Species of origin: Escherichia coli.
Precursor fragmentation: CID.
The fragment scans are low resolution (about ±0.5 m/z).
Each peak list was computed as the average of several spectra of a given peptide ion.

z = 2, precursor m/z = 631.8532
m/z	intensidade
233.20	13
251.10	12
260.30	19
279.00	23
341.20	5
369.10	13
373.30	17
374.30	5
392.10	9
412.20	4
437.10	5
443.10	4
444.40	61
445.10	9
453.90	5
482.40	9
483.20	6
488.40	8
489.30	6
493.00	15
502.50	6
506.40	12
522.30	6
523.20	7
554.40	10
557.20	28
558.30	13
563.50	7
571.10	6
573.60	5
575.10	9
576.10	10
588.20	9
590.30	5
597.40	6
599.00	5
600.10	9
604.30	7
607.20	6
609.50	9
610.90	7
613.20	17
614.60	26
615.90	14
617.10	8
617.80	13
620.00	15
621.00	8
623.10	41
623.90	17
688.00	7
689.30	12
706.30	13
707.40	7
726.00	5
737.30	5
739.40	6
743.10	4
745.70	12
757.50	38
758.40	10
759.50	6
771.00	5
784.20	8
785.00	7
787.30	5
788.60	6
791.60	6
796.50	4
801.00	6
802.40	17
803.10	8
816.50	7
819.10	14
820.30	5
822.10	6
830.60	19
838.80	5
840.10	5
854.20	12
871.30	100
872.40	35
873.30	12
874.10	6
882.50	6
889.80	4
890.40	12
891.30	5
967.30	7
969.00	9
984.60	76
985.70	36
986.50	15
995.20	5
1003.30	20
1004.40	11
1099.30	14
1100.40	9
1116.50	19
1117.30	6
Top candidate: YDINEAIALLK (0.99)
PTMs: none
Monoisotopic mass: 1261.6918 Da
Bonds covered: 8 of 10
Organism: Escherichia coli
Order not shown by the fragments: Y1-D2, E5-A6
Fragment assignments:
m/z 260.30: y2
m/z 373.30: y3
m/z 444.40: y4
m/z 557.20: y5
m/z 757.50: y7
m/z 871.30: y8
m/z 984.60: y9
m/z 493.00: y9++
m/z 279.00: b2
m/z 392.10: b3
m/z 706.30: b6
m/z 890.40: b8
m/z 1003.30: b9
m/z 1116.50: b10
m/z 739.40: y7-H2O
m/z 251.10: a2
m/z 623.10: prec-H2O++
m/z 374.30: y3 iso1
m/z 558.30: y5 iso1
m/z 707.40: b6 iso1
m/z 758.40: y7 iso1
m/z 872.40: y8 iso1
m/z 891.30: b8 iso1
m/z 985.70: y9 iso1
m/z 1004.40: b9 iso1
m/z 1117.30: b10 iso1